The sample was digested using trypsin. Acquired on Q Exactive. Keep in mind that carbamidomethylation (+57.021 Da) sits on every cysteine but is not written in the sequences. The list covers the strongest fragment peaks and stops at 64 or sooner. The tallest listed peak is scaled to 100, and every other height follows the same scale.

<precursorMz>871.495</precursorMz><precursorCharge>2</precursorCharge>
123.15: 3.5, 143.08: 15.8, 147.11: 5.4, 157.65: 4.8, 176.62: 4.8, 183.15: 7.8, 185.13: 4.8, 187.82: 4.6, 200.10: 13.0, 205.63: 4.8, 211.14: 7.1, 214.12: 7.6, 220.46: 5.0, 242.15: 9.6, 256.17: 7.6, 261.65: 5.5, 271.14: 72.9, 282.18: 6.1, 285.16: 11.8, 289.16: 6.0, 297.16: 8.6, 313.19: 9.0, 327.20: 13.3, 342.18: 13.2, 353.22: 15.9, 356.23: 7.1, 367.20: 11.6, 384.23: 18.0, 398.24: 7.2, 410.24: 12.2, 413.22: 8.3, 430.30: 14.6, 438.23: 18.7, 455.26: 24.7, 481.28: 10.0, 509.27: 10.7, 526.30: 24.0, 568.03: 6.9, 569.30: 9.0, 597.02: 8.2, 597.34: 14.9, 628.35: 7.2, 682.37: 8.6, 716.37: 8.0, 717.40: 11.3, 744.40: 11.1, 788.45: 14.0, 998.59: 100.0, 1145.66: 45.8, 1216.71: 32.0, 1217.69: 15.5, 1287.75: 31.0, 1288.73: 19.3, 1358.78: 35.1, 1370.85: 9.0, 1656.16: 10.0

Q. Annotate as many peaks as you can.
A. 147.11 y1 +K, 430.30 y4 +LAV, 717.40 y7 +ATD, 788.45 y8 +A, 998.59 y10 +PI, 1145.66 y11 +F, 1216.71 y12 +A, 1287.75 y13 +A, 1358.78 y14 +A, 143.08 b2 +AA, 271.14 b3 +Q, 384.23 b4 +I, 455.26 b5 +A, 526.30 b6 +A, 597.34 b7 +A, 744.40 b8 +F, 628.35 y6-H2O, 367.20 b4-NH3, 438.23 b5-NH3, 509.27 b6-NH3, 356.23 a4, 183.15 internal-PI-CO, 185.13 internal-IA, 200.10 internal-AQ, 211.14 internal-PI, 214.12 internal-AAA, 242.15 internal-QI, 256.17 internal-IAA, 282.18 internal-PIA, 313.19 internal-AQI, 327.20 internal-IAAA, 353.22 internal-PIAA

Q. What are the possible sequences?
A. AAQIAAAFPIAATDLAVK (confident, 99%)

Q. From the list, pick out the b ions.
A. b2, b3, b4, b5, b6, b7 and b8.